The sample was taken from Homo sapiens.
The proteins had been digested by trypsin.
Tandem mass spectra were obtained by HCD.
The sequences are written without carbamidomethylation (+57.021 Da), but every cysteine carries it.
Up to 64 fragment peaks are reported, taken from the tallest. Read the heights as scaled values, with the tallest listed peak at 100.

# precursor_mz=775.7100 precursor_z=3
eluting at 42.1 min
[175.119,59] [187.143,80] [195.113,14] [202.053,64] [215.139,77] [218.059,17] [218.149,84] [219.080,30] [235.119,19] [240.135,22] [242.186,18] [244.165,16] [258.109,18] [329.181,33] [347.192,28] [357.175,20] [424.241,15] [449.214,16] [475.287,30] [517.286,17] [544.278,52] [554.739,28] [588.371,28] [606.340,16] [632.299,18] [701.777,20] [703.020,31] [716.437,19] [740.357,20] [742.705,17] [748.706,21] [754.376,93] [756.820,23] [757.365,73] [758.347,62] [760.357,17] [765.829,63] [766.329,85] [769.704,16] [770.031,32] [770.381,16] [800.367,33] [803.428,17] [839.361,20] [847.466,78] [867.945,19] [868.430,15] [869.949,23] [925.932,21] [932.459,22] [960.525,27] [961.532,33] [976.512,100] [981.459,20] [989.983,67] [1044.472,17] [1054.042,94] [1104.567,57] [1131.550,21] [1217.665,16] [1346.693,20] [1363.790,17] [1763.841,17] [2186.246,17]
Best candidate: AM(+15.99)KDEEKMEIQEMQLKEAK, probability 50%; else AM(+15.99)KDEEKMELQEMQLKEAK, probability 50%
Marked peaks (first sequence):
218.149 → y2
347.192 → y3
475.287 → y4
588.371 → y5
716.437 → y6
847.466 → y7
424.241 → y7^2+
976.512 → y8
1104.567 → y9
1217.665 → y10
1346.693 → y11
803.428 → y13^2+
867.945 → y14^2+
932.459 → y15^2+
1054.042 → y17^2+
703.020 → y17^3+
219.080 → b2
554.739 → b9^2+
925.932 → b15^2+
989.983 → b16^2+
329.181 → y3-18
544.278 → y9-17^2+
1044.472 → b9-64
981.459 → b16-17^2+
754.376 → parent-64^3+
769.704 → parent-18^3+
770.031 → parent-17^3+
242.186 → int. LK
258.109 → int. QE